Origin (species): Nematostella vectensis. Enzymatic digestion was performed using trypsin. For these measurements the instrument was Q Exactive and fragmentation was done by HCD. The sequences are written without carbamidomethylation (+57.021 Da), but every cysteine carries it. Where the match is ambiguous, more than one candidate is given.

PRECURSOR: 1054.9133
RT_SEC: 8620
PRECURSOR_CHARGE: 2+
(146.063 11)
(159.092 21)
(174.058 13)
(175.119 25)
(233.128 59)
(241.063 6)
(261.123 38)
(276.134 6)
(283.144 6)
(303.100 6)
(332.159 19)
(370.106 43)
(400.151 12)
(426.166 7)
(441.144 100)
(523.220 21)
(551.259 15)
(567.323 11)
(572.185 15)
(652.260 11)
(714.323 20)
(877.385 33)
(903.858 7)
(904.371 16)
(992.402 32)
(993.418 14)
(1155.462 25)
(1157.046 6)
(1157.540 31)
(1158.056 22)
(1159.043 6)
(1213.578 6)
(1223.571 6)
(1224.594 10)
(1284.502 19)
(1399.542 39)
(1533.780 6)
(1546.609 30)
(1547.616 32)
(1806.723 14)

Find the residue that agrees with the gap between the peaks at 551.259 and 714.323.
That is a gap of 163.064, so it matches tyrosine (Y) (residue mass 163.063).

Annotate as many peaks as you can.
| m/z | ion |
|---|---|
| 146.063 | a1 |
| 174.058 | b1 |
| 175.119 | y1 |
| 303.100 | b2 |
| 400.151 | b3 |
| 426.166 | internal YFD |
| 523.220 | internal PYFD |
| 551.259 | y4 |
| 652.260 | internal PYFDE |
| 714.323 | y5 |
| 877.385 | y6 |
| 903.858 | y13^2+ |
| 992.402 | y7 |
| 1155.462 | y8 |
| 1284.502 | y9 |
| 1399.542 | y10 |
| 1546.609 | y11 |
| 1547.616 | y11 isotope |
| 1806.723 | y13 |

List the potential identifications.
[+42.0106]-MEPYFDEYDYYNFDR
Conf.: 0.99
Alternative assignments: n/a